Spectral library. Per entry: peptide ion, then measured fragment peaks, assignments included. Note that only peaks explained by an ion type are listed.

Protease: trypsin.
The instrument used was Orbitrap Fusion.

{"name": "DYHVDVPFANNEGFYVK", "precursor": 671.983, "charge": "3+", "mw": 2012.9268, "ions": [[197.128,110,"internal-VP"],[246.180,91,"y2+"],[409.244,101,"y3+"],[413.689,280,"b7++"],[416.156,155,"b3+"],[515.223,132,"b4+"],[522.743,53,"b9++"],[613.334,311,"y5+"],[630.251,411,"b5+"],[643.311,51,"y11++"],[701.323,190,"a6+"],[724.364,64,"y6-H2O+"],[729.319,1000,"b6+"],[742.375,164,"y6+"],[839.400,74,"y7-NH3+"],[856.421,196,"y7+"],[953.434,162,"y8-NH3+"],[970.464,314,"y8+"],[973.438,222,"b8+"],[1024.468,183,"y9-NH3+"],[1041.500,209,"y9+"],[1044.483,87,"b9+"],[1171.537,83,"y10-NH3+"],[1188.557,60,"y10+"]]}
Probability correct: 99%

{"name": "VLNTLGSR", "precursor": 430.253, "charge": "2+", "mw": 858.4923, "ions": [[158.092,26,"y1-NH3+"],[175.119,154,"y1+"],[185.164,763,"a2+"],[213.159,262,"b2+"],[215.139,32,"internal-TL"],[216.097,45,"internal-NT"],[228.134,81,"internal-LN"],[315.171,65,"y6-H2O++"],[319.172,208,"y3+"],[327.203,34,"b3+"],[329.182,30,"internal-LNT"],[371.714,37,"y7-H2O++"],[432.256,171,"y4+"],[533.303,238,"y5+"],[629.334,122,"y6-H2O+"],[630.322,143,"y6-NH3+"],[647.345,1000,"y6+"],[743.404,45,"y7-NH3+"],[760.428,159,"y7+"]]}
Probability correct: 99%

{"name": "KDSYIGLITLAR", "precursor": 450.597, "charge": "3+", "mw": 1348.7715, "ions": [[136.075,52,"Y immonium"],[158.091,29,"y1-NH3+"],[175.118,139,"y1+"],[187.143,73,"internal-IT-CO"],[197.128,34,"internal-IT-H2O"],[215.138,52,"internal-IT"],[229.128,51,"y2-NH3+"],[244.128,69,"b2+"],[246.155,144,"y2+"],[278.183,23,"y5-H2O++"],[287.190,31,"y5++"],[342.212,24,"y3-NH3+"],[359.239,245,"y3+"],[460.287,1000,"y4+"],[476.214,28,"b4-H2O+"],[494.223,99,"b4+"],[555.361,52,"y5-H2O+"],[573.371,462,"y5+"],[579.309,25,"a5+"],[607.307,53,"b5+"],[636.336,38,"a6+"],[646.318,76,"b6-H2O+"],[664.330,338,"b6+"],[686.453,37,"y6+"],[725.468,26,"y7-H2O+"],[743.475,122,"y7+"],[749.421,67,"a7+"],[759.403,56,"b7-H2O+"],[777.413,365,"b7+"]]}
Probability correct: 99%

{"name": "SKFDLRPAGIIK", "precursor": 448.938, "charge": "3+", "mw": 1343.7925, "ions": [[120.080,90,"F immonium"],[129.102,1000,"y1-H2O+"],[130.086,242,"y1-NH3+"],[143.117,44,"internal-GI-CO"],[147.112,349,"y1+"],[171.112,53,"internal-GI"],[198.123,62,"b2-H2O+"],[199.107,37,"b2-NH3+"],[216.133,145,"b2+"],[260.196,134,"y2+"],[345.192,35,"b3-H2O+"],[419.927,56,"y11+++"],[434.292,997,"y8++"],[478.230,138,"b4+"],[486.765,52,"b9++"],[491.806,123,"y9++"],[532.288,33,"internal-FDLR"],[543.309,109,"b10++"],[565.339,890,"y10++"],[598.391,73,"y6+"],[629.393,77,"y11++"],[972.525,58,"b9+"],[1057.613,39,"a10+"],[1085.605,90,"b10+"]]}
Probability correct: 99%

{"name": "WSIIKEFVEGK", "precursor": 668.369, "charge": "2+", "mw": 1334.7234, "ions": [[120.080,468,"F immonium"],[129.101,904,"y1-H2O+"],[130.086,193,"y1-NH3+"],[147.112,367,"y1+"],[159.091,715,"W immonium"],[186.123,221,"y2-H2O+"],[204.133,1000,"y2+"],[256.107,324,"b2-H2O+"],[274.118,463,"b2+"],[315.166,253,"y3-H2O+"],[333.176,322,"y3+"],[369.191,729,"b3-H2O+"],[387.201,190,"b3+"],[432.246,168,"y4+"],[500.288,128,"b4+"],[531.813,134,"y9++"],[575.327,214,"y10++"],[579.310,198,"y5+"],[659.863,316,"precursor-NH3++"],[690.345,137,"y6-H2O+"],[708.356,500,"y6+"],[740.402,166,"b6-NH3+"],[836.450,725,"y7+"],[887.452,128,"b7-NH3+"],[949.527,564,"y8+"],[1003.558,126,"b8+"],[1062.599,208,"y9+"],[1149.667,130,"y10+"]]}
Probability correct: 99%

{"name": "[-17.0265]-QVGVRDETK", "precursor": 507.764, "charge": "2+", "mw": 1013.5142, "ions": [[101.070,63,"Q immonium"],[101.107,50,"K immonium"],[102.055,54,"E immonium"],[129.102,737,"y1-H2O+"],[130.086,332,"y1-NH3+"],[147.112,706,"y1+"],[183.113,135,"a2+"],[211.108,67,"b2+"],[230.149,124,"y2-H2O+"],[248.160,928,"y2+"],[359.192,150,"y3-H2O+"],[377.203,144,"y3+"],[402.714,99,"y7++"],[434.712,52,"b8++"],[492.228,54,"y4+"],[498.755,363,"precursor-H2O++"],[499.253,368,"precursor-NH3++"],[523.300,50,"b5+"],[631.307,58,"y5-NH3+"],[638.325,453,"b6+"],[648.335,78,"y5+"],[739.372,204,"a7+"],[767.366,1000,"b7+"],[787.389,66,"y7-NH3+"],[840.420,95,"a8+"],[850.404,125,"b8-H2O+"],[868.413,354,"b8+"]]}
Probability correct: 99%